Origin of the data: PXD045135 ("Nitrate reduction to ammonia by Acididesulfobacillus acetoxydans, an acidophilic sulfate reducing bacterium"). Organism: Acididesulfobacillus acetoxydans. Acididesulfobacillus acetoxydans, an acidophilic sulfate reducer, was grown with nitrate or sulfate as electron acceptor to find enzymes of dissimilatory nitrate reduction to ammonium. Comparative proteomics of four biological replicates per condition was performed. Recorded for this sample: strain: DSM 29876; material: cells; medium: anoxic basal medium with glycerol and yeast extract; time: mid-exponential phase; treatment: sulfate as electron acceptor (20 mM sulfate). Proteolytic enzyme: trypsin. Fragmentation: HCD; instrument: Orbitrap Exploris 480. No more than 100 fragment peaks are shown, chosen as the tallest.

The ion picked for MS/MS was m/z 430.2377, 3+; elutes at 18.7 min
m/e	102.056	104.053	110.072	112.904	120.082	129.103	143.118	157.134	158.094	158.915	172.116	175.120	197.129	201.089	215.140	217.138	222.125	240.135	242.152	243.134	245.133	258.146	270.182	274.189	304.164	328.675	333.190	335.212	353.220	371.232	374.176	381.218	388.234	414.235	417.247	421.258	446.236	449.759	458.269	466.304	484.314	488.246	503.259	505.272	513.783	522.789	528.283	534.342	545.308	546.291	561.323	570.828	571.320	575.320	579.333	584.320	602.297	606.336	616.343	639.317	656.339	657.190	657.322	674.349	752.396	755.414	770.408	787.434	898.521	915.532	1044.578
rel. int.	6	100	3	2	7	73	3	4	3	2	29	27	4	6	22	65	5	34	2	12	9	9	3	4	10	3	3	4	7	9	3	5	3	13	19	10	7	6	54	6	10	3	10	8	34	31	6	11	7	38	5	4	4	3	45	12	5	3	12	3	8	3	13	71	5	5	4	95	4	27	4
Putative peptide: MLEKLQEIER
Estimated confidence: near certain
Molecular formula: C55H97N15O18S
Calculated mass: 1287.6857 Da
Explained intensity: 72%
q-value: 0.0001
Protein match: Peptide chain release factor 1 (prfA, A0A8S0XAE8)
Measured neutral mass: 1287.691 Da
Peak assignments: imm. E 102.056; imm. M 104.053; y1-NH3 158.094; y1 175.120; int(LE-CO) 215.140; a2 217.138; int(EK-H2O) 240.135; int(LQ) 242.152; int(LE) 243.134; b2 245.133; int(EK) 258.146; y2 304.164; y5-H2O²⁺ 328.675; int(LEK-H2O) 353.220; int(LEK) 371.232; b3 374.176; y3 417.247; y7-NH3²⁺ 449.759; y7²⁺ 458.269; int(LEKL) 484.314; y8-H2O²⁺ 513.783; y8²⁺ 522.789; y4-H2O 528.283; y4 546.291; y9²⁺ 579.333; y5-H2O 656.339; y5-NH3 657.322; y5 674.349; y6-NH3 770.408; y6 787.434; y7 915.532; y8 1044.578